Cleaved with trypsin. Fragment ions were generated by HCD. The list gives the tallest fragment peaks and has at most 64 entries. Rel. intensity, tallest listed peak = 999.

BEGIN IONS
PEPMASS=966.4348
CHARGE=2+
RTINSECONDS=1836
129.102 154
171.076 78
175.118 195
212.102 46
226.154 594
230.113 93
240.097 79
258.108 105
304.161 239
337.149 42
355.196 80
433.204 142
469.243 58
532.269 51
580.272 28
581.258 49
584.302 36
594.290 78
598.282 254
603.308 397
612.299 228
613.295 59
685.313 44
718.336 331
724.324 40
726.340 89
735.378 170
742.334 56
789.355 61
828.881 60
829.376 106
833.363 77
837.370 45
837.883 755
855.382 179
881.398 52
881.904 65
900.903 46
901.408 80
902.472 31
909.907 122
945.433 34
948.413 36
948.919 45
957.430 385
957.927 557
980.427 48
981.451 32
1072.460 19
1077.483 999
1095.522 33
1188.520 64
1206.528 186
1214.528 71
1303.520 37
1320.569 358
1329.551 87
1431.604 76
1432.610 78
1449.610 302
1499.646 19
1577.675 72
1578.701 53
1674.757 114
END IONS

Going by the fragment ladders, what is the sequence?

Since the precursor at m/z 966.4348 has charge 2+, its neutral mass is 1930.855 Da.

Series: y; read from: C-terminus; start: water plus a proton (19.018):
y1 175.118: +156.100 = R
y2 304.161: +129.043 = E
y3 433.204: +129.043 = E
y4 532.269: +99.065 = V
y5 603.308: +71.039 = A
y6 718.336: +115.028 = D
y7 833.363: +115.027 = D
y8 980.427: +147.064 = F
y9 1077.483: +97.056 = P
y10 1206.528: +129.045 = E
y11 1320.569: +114.041 = N
y12 1449.610: +129.041 = E
y14 1674.757: +225.147 = maybe K + P; order not shown
What is left from the last y ion to MH+: 257.11 = maybe A + W, or E + Q; order not shown

Take a proton (1.007) as the start and read the b series from the N-terminus:
b(n) 171.076: +170.069 = a gap that this step does not resolve
b(n) 258.108: +87.032 = S
b(n) 612.299: +354.191 = a gap that this step does not resolve
b(n) 726.340: +114.041 = N
b(n) 855.382: +129.042 = E
b(n) 1214.528: +359.146 = a gap that this step does not resolve
b(n) 1329.551: +115.023 = D

That gives [170.069 Da]S[225.147 Da]ENEPFDDAVEER; these steps do not settle the rest.

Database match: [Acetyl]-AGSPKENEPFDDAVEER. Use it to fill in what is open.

[Acetyl]-AG weighs 170.069, for the gap of 170.069.
PK weighs 225.148, for the gap of 225.147.
Whole peptide: calculated 1930.854 Da, measured 1930.855.

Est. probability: 0.99
Assignments: 171.076 b2 | 175.118 y1 | 226.154 int PK | 230.113 a3 | 240.097 b3-H2O | 258.108 b3 | 304.161 y2 | 337.149 b4-H2O | 355.196 int PKE | 433.204 y3 | 469.243 int PKEN | 532.269 y4 | 584.302 a6 | 594.290 b6-H2O | 598.282 int PKENE | 603.308 y5 | 612.299 b6 | 718.336 y6 | 726.340 b7 | 789.355 y13++ | 828.881 y14-H2O++ | 829.376 y14-NH3++ | 833.363 y7 | 837.370 b8-H2O | 837.883 y14++ | 855.382 b8 | 881.398 y15++ | 881.904 y15++ isotope | 900.903 y16-H2O++ | 901.408 y16-H2O++ isotope | 909.907 y16++ | 957.430 prec-H2O++ | 957.927 prec-NH3++ | 980.427 y8 | 1077.483 y9 | 1188.520 y10-H2O | 1206.528 y10 | 1214.528 b11 | 1320.569 y11 | 1329.551 b12 | 1431.604 y12-H2O | 1432.610 y12-H2O isotope | 1449.610 y12 | 1674.757 y14